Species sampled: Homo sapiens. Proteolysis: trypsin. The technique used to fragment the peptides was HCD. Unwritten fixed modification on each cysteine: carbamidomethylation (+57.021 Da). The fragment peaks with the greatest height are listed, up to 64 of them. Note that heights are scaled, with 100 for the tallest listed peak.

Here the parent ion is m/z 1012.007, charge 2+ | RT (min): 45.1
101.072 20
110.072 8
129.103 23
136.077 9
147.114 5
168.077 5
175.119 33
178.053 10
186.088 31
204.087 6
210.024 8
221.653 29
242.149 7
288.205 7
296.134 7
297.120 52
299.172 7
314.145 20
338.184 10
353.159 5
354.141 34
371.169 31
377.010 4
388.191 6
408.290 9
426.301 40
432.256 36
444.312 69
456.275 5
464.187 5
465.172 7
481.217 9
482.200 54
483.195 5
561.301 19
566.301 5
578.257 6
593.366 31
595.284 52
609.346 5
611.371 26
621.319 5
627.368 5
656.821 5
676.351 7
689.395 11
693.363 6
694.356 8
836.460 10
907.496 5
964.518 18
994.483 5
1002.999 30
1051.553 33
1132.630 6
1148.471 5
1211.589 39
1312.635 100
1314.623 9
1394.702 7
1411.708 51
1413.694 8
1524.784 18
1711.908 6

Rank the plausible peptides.
QGQGQLVTCSGAFKEGSLR
How sure: firm, 99%

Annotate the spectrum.
101.07: a(1), 168.08: b(2)-18, 175.12: y(1), 186.09: b(2), 242.15: int. QL, 288.21: y(2), 296.13: b(3)-18, 297.12: b(3)-17, 299.17: int. GQL, 314.15: b(3), 353.16: b(4)-18, 354.14: b(4)-17, 371.17: b(4), 432.26: y(4), 481.22: b(5)-18, 482.20: b(5)-17, 561.30: y(5), 595.28: b(6)-17, 656.82: y(12)^2, 689.40: y(6), 693.36: b(7)-18, 694.36: b(7)-17, 836.46: y(7), 907.50: y(8), 964.52: y(9), 1003.00: parent-18^2, 1051.55: y(10), 1211.59: y(11), 1312.64: y(12), 1411.71: y(13), 1524.78: y(14)